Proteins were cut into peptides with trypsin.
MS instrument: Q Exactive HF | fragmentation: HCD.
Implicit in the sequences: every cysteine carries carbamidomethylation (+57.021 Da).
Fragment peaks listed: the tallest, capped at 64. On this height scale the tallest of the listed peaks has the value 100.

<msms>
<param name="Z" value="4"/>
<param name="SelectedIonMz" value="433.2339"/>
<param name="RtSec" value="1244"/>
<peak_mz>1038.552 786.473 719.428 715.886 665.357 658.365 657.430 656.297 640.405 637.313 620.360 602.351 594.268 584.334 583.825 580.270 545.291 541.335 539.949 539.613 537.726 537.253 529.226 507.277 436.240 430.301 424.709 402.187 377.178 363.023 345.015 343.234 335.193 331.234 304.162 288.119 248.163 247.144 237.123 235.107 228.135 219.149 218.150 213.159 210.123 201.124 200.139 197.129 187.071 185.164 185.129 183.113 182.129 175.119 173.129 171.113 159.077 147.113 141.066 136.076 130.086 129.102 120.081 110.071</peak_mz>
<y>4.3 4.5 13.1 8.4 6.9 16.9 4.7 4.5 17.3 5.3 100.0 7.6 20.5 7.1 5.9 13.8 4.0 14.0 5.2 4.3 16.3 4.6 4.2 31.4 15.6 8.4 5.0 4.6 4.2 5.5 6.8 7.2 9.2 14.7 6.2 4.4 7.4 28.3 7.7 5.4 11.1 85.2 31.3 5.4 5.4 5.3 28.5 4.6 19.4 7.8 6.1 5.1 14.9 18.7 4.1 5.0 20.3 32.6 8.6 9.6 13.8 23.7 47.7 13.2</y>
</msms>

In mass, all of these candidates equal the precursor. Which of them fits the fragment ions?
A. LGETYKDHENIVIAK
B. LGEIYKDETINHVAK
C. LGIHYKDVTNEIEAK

It is A, LGETYKDHENIVIAK. How many b and y ions match? 14 for A, 5 for B and 4 for C.

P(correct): 99%
Peak labels:
imm(H) 110.071
y1-H2O 129.102
y1-NH3 130.086
imm(Y) 136.076
y1 147.113
b2 171.113
y2-H2O 200.139
y2-NH3 201.124
y2 218.150
internal-GET 288.119
y3 331.234
y4 430.301
b9++ 537.253
y14+++ 539.613
y14+++ isotope 539.949
y10++ 583.825
b10++ 594.268
y6-NH3 640.405
y6 657.430
y11++ 665.357
y12++ 715.886
y7 786.473
y9 1038.552
Likely interfering peptide: FVIATSTK (2+, m/z 433.75): b2 247.144, y2 248.163, y3 335.193, y4 436.240, y5 507.277, y6 620.360, y7 719.428